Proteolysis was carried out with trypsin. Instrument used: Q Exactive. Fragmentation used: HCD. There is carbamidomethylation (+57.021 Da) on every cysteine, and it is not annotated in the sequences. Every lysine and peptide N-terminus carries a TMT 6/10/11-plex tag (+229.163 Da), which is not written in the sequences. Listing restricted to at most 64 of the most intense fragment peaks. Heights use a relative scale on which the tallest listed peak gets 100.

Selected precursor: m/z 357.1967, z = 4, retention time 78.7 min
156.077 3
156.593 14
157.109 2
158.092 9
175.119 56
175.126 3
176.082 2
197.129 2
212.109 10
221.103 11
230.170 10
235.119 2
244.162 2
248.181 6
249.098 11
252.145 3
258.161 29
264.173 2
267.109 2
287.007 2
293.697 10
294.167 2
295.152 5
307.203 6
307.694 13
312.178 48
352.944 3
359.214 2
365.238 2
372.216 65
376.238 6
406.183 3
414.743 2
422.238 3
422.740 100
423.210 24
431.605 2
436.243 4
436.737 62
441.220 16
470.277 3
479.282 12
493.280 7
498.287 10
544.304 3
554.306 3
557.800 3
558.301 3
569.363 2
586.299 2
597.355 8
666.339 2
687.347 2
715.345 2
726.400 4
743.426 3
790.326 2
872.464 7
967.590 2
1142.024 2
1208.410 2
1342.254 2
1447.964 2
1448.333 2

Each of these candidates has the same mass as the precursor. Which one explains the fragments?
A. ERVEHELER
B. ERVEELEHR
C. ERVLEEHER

The peptide is ERVEELEHR (B).

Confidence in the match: very strong, 99%
Annotated peaks:
mz,ion
175.119,y1+
312.178,y2+
156.593,y2++
441.220,y3+
554.306,y4+
359.214,b1+
258.161,b2++
307.694,b3++
743.426,b4+
372.216,b4++
872.464,b5+
436.737,b5++
493.280,b6++
557.800,b7++
157.109,y1-H2O+
158.092,y1-NH3+
294.167,y2-H2O+
295.152,y2-NH3+
423.210,y3-H2O+
212.109,y3-H2O++
498.287,b2-NH3+
597.355,b3-NH3+
726.400,b4-NH3+
352.944,precursor-NH3++++
249.098,internal EH-H2O
267.109,internal EH
230.170,cleaved tag
558.301,b7++ isotope